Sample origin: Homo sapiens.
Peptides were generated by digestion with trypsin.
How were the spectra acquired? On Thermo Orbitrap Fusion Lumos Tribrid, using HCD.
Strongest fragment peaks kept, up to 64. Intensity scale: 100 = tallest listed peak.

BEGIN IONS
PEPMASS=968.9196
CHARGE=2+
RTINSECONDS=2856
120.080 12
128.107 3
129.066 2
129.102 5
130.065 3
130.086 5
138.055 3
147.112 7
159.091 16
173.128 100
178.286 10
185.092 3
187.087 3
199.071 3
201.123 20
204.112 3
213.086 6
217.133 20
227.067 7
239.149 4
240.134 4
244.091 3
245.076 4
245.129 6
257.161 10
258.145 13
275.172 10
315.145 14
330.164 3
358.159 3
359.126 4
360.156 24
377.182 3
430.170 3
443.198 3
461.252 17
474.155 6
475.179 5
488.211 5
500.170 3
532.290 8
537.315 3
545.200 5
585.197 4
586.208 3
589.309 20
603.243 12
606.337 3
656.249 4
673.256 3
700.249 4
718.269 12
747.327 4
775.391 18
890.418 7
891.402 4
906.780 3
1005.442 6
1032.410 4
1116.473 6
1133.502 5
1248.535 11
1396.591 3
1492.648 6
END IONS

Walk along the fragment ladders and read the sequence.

Neutral precursor mass: 1935.825 Da, from m/z 968.9196 at charge 2+.

y ions read from the C-terminal end; the starting point is water plus a proton (19.018):
y1 147.112: +128.094 = K
y2 275.172: +128.060 = Q
y3 461.252: +186.080 = W
y4 532.290: +71.038 = A
y5 589.309: +57.019 = G
y6 775.391: +186.082 = W
y7 890.418: +115.027 = D
y8 1005.442: +115.024 = D
y9 1133.502: +128.060 = Q
y10 1248.535: +115.033 = D
y12 1492.648: +244.113 = maybe F + P, or L/I + M; order not shown
What remains between the final y ion and the whole peptide (MH+)? 444.18 = a gap (residues unknown)

b ladder as read from the N-terminus, with a proton (1.007) as the base:
b2 201.123: +200.116 = maybe L/I + S, or T + V; order not shown
b3 330.164: +129.041 = E

Given the precursor mass, the b ion at 330.164 and the y ion at 1492.648 break bonds that are 115.03 apart: D

From these steps alone: {200.116}ED{244.113}DQDDWGAWQK.

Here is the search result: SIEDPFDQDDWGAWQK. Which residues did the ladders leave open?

The gap of 200.116 is SI, calculated 200.116.
The gap of 244.113 is PF, calculated 244.121.
Calculated mass 1935.828 Da; observed 1935.825 Da.

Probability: 0.99
Assignments:
  173.128 a2
  360.156 internal DPF
  217.133 internal PF-CO
  589.309 y5
  201.123 b2
  775.391 y6
  461.252 y3
  159.091 imm(W)
  315.145 internal WQ
  258.145 y2-NH3
  603.243 internal PFDQD
  120.080 imm(F)
  718.269 internal PFDQDD
  1248.535 y10
  257.161 y2-H2O
  275.172 y2
  532.290 y4
  890.418 y7
  227.067 internal ED-H2O
  147.112 y1
  1005.442 y8
  1492.648 y12
  213.086 internal DP
  245.129 internal PF
  1116.473 y9-NH3
  129.102 y1-H2O
  475.179 internal DPFD
  545.200 internal QDDW
  1133.502 y9
  130.086 y1-NH3
  488.211 internal PFDQ
  245.076 internal ED
  358.159 internal IED
  185.092 internal DP-CO
  244.091 internal DQ
  330.164 b3
  430.170 internal DWGA
  129.066 internal GA